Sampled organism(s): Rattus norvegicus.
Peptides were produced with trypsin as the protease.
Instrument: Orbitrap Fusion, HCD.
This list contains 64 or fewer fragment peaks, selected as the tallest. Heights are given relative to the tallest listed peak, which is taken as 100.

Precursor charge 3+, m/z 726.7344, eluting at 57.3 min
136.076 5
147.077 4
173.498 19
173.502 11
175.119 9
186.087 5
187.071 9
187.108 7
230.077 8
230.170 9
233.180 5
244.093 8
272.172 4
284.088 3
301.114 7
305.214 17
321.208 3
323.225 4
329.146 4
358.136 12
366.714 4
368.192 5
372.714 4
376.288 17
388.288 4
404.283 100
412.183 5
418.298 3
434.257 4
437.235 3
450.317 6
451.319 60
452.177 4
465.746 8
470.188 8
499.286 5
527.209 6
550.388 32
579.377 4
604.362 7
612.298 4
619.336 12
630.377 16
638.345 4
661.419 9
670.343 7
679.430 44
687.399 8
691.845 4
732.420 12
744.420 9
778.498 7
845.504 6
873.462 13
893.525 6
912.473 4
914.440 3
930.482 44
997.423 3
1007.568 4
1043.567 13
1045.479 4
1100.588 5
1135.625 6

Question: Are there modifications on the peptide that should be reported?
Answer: Yes. To report: a TMTpro tag on the N-terminus and a TMTpro tag on K16.

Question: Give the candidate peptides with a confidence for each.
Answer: {"(+304.21)-VPEGGEGIGANDVEVK(+304.21)": "near certain"}

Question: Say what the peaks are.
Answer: 404.283 [b1]; 451.319 [y1]; 930.482 [b7]; 679.430 [y3]; 550.388 [y2]; 376.288 [a1]; 305.214 [tag ion]; 630.377 [b3]; 873.462 [b6]; 1043.567 [b8]; 358.136 [internal-GAND]; 187.071 [internal-EG]; 744.420 [b5]; 661.419 [y3-H2O]; 230.077 [internal-ND]; 687.399 [b4]; 244.093 [internal-EGG]; 470.188 [internal-PEGGE]; 778.498 [y4]; 301.114 [internal-AND]; 893.525 [y5]; 527.209 [internal-PEGGEG]; 1135.625 [y8]; 1100.588 [b9]; 186.087 [internal-AN]; 329.146 [internal-NDV]; 912.473 [b7-H2O]; 1007.568 [y6]

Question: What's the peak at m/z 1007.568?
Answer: mz=1007.568; ion=y6; description=the last 6 residues (NDVEVK), charge 1+

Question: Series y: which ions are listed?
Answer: y1, y2, y3, y4, y5, y6 and y8.